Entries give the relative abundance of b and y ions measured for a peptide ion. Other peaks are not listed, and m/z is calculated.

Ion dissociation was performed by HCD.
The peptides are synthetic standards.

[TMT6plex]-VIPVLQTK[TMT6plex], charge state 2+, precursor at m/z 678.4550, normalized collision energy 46
(329.239 100.0) = b1
(376.276 23.0) = y1
(442.323 31.0) = b2
(477.323 20.0) = y2
(539.375 3.0) = b3
(605.382 11.0) = y3
(638.444 6.0) = b4
(718.466 13.0) = y4
(751.528 1.0) = b5
(817.534 3.0) = y5
(914.587 14.0) = y6
(1027.671 1.0) = y7

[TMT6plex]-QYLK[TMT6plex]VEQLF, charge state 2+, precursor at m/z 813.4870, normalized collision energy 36
(166.086 4.0) = y1
(279.170 2.0) = y2
(358.229 35.0) = b1
(496.321 37.0) = b4 2+
(521.292 26.0) = b2
(545.855 22.0) = b5 2+
(610.376 79.0) = b6 2+
(634.376 24.0) = b3
(674.405 100.0) = b7 2+
(730.948 29.0) = b8 2+
(991.634 13.0) = b4
(992.598 16.0) = y6
(1090.703 5.0) = b5
(1105.682 8.0) = y7
(1219.745 6.0) = b6
(1268.745 15.0) = y8
(1347.804 1.0) = b7

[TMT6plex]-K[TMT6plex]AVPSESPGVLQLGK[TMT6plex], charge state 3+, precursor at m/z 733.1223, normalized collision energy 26
(329.736 4.0) = b2 2+
(337.724 2.0) = y4 2+
(376.276 10.0) = y1
(379.270 44.0) = b3 2+
(394.266 4.0) = y5 2+
(427.797 1.0) = b4 2+
(433.297 72.0) = y2
(471.313 3.0) = b5 2+
(520.837 59.0) = y8 2+
(535.834 24.0) = b6 2+
(546.381 55.0) = y3
(564.353 11.0) = y9 2+
(579.350 53.0) = b7 2+
(587.428 2.0) = b1
(627.877 4.0) = b8 2+
(656.387 39.0) = b9 2+
(658.465 3.0) = b2
(674.440 53.0) = y4
(705.922 100.0) = b10 2+
(720.917 11.0) = y12 2+
(757.534 21.0) = b3
(762.464 76.0) = b11 2+
(787.524 49.0) = y5
(826.493 68.0) = b12 2+
(883.035 40.0) = b13 2+
(886.592 4.0) = y6
(911.546 5.0) = b14 2+
(941.618 1.0) = b5
(943.614 9.0) = y7
(1040.667 20.0) = y8
(1070.661 12.0) = b6
(1127.699 7.0) = y9
(1157.693 33.0) = b7
(1311.767 2.0) = b9
(1410.836 9.0) = b10
(1440.826 15.0) = y12
(1523.920 3.0) = b11

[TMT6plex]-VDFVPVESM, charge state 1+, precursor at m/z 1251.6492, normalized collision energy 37
(150.058 2.0) = y1
(237.090 1.0) = y2
(329.239 8.0) = b1
(444.266 100.0) = b2
(562.254 2.0) = y5
(591.334 68.0) = b3
(690.402 21.0) = b4
(787.455 3.0) = b5
(886.524 2.0) = b6

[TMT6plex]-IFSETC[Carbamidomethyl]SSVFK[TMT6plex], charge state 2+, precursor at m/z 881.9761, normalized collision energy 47
(343.254 100.0) = b1
(376.276 46.0) = y1
(490.323 35.0) = b2
(523.344 32.0) = y2
(577.355 26.0) = b3
(622.413 6.0) = y3
(706.397 26.0) = b4
(709.445 3.0) = y4
(796.477 3.0) = y5
(807.445 9.0) = b5
(967.476 6.0) = b6
(1054.508 4.0) = b7

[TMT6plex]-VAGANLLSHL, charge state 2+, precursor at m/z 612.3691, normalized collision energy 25
(269.161 98.0) = y2
(329.239 10.0) = b1
(356.193 67.0) = y3
(400.276 5.0) = b2
(457.297 1.0) = b3
(469.277 13.0) = y4
(528.334 4.0) = b4
(546.822 100.0) = b9 2+
(582.361 2.0) = y5
(642.377 16.0) = b5
(755.461 24.0) = b6
(824.462 2.0) = y8
(868.545 47.0) = b7
(895.500 5.0) = y9
(955.577 57.0) = b8

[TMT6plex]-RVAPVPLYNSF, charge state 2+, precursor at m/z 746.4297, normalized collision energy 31
(166.086 7.0) = y1
(253.118 18.0) = y2
(367.161 6.0) = y3
(376.753 16.0) = b5 2+
(386.271 6.0) = b1
(425.279 44.0) = b6 2+
(481.821 73.0) = b7 2+
(485.340 4.0) = b2
(530.225 5.0) = y4
(556.377 13.0) = b3
(563.353 65.0) = b8 2+
(620.374 100.0) = b9 2+
(653.430 3.0) = b4
(663.890 42.0) = b10 2+
(740.361 31.0) = y6
(752.498 82.0) = b5
(849.551 2.0) = b6
(936.483 2.0) = y8
(962.635 39.0) = b7
(1125.698 22.0) = b8
(1239.741 11.0) = b9